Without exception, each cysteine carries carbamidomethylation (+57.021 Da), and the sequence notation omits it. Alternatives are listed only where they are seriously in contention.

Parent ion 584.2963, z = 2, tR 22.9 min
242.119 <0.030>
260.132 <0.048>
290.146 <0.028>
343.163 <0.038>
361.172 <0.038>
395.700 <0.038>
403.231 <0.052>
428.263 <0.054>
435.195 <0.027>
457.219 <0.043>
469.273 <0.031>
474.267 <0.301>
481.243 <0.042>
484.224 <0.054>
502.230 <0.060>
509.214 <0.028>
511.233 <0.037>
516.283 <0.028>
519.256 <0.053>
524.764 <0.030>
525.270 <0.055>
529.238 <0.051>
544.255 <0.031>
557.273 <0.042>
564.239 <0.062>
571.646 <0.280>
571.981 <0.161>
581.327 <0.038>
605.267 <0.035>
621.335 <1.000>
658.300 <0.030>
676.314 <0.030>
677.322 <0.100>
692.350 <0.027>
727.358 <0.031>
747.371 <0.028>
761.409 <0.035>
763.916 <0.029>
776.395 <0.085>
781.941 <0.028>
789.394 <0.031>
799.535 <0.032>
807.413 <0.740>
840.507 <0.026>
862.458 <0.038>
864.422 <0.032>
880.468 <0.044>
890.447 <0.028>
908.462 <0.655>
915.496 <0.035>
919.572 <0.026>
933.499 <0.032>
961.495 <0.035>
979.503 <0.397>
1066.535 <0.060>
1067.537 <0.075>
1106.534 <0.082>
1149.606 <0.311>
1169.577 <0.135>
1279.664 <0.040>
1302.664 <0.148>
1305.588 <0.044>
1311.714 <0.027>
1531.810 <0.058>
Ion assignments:
y2 +S(+27.99)R: 290.146
y3 +L: 403.231
y4 +A: 474.267
y5 +F: 621.335
y6 +W: 807.413
y7 +T: 908.462
y8 +A: 979.503
y9 +S: 1066.535
b4: 361.172
y6-NH3^2: 395.700
y7-H2O: 890.447
y8-H2O: 961.495
y8-H2O^2: 481.243
y9-H2O^2: 524.764
b4-H2O: 343.163
b5-H2O: 529.238
b6-H2O: 676.314
y9+i: 1067.537
Possible identities:
  TSATWFALS(+27.99)R, 90%
Molecular formula: C53H78N14O16; Precursor mass error: +5.2 ppm; Intensity explained: 57%; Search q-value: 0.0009; Species: Mus musculus

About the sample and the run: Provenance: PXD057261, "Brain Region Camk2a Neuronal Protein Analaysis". Organism(s): Mus musculus. The peptides result from digestion with trypsin. Instrument: timsTOF Pro.